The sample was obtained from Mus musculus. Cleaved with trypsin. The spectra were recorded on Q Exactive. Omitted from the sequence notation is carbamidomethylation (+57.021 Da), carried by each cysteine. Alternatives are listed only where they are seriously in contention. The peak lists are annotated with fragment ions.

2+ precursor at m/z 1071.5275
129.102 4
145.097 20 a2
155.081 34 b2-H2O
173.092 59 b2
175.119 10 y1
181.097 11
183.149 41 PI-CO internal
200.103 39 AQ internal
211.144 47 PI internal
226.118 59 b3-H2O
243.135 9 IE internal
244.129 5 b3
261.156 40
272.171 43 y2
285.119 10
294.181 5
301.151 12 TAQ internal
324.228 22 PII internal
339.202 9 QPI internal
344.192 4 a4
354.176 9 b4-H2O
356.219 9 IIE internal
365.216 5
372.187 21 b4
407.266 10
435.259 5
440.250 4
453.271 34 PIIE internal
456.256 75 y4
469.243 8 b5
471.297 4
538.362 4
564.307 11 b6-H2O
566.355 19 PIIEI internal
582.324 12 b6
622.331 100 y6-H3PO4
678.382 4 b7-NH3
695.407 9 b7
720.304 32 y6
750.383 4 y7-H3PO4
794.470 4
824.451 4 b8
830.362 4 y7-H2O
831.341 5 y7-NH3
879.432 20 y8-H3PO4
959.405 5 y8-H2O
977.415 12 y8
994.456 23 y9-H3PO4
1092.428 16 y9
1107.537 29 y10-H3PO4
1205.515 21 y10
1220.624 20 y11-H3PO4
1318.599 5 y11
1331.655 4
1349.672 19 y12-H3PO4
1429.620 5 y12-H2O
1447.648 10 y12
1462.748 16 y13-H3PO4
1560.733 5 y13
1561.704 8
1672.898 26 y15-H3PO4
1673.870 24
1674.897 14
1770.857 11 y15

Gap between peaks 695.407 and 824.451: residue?
The step is 129.044; glutamate (E) has residue mass 129.043 and matches it.

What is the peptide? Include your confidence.
ATAQPIIEILDEQPS[Phospho]PSPR
Match probability: 95%
Competing matches: none in contention

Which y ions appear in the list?
y1, y2, y4, y6, y8, y9, y10, y11, y12, y13 and y15.

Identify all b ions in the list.
b2, b3, b4, b5, b6, b7 and b8.

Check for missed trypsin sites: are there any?
It has none.

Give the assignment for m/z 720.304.
m/z 720.304 is identified as y6, representing the last 6 residues (PSPSPR), charge 1+.